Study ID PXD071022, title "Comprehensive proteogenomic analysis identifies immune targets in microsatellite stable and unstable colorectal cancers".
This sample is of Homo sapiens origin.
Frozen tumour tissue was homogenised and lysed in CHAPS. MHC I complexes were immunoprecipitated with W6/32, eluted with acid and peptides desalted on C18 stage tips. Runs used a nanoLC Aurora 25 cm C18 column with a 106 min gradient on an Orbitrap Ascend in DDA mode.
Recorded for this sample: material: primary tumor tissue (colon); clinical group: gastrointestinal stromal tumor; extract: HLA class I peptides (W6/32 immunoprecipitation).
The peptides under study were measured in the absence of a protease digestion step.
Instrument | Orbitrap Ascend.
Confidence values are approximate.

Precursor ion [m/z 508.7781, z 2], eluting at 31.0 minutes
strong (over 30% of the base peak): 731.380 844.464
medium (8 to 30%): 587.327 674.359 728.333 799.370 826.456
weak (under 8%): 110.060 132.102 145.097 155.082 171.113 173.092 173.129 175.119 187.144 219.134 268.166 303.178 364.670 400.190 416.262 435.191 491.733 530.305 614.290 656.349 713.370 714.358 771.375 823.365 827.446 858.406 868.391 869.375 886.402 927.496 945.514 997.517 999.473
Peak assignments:
ion	m/z
a2	145.097
b2-H2O	155.082
LG internal	171.113
b2	173.092
b3-H2O	268.166
y2	303.178
y3	416.262
y4	530.305
y5	587.327
y6-H2O	656.349
y6	674.359
y7-H2O	713.370
y7-NH3	714.358
y7	731.380
y8-H2O	826.456
y8-NH3	827.446
y8	844.464
y9-H2O	927.496
y9	945.514
Sequence: ATLGSGNLRQ - 99%
Mods: none
Elemental formula: C41H73N15O15
Monoisotopic mass: 1015.5411 Da
Explained intensity: 70%
Cleavages seen: 8 of 9
Order taken from the database: R9-Q10
Probably mixed in: RQDVDNASL/2 at m/z 509.25, with y1 132.102, y2 219.134, b5 614.290, b6 728.333, b7 799.370, b8 886.402